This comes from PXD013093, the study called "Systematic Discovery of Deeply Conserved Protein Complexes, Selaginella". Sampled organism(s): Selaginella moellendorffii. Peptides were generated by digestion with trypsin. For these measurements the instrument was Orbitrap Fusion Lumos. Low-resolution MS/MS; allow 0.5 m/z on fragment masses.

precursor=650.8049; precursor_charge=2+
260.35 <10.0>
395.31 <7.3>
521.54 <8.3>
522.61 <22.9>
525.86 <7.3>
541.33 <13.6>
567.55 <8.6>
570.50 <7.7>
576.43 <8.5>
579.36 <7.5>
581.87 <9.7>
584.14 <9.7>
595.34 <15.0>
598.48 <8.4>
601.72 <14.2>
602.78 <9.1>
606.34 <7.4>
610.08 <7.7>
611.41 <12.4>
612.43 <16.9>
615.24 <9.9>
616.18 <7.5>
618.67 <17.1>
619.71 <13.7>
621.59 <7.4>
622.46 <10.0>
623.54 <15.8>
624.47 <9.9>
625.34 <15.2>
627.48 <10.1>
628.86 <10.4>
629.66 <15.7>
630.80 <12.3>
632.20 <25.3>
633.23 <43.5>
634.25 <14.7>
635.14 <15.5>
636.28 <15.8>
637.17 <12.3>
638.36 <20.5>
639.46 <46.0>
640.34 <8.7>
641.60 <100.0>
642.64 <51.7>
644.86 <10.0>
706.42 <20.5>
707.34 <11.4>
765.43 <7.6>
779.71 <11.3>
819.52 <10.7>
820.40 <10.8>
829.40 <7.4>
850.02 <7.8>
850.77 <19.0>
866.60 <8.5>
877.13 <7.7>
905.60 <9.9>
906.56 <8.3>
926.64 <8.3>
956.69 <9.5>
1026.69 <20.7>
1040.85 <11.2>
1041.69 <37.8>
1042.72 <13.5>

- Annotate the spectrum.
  [(260.35, "y2+"), (522.61, "y9++"), (595.34, "b6+"), (606.34, "y11-H2O++"), (641.60, "precursor-H2O++"), (706.42, "y6+"), (707.34, "y6+ M+1"), (819.52, "y7+"), (926.64, "b9+"), (956.69, "y8+"), (1041.69, "b10+"), (1042.72, "b10+ M+1")]

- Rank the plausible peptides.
  #1 AADSHISEDDIK - 0.99

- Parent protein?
  4-coumarate--CoA ligase (4CL1-2, D8SPQ0), residues 485 to 496; it is shared, with other genes numbering 1.

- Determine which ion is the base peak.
  Peak at m/z 641.60, assigned precursor-H2O++: the whole peptide after loss of water.

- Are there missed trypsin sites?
  Zero missed sites.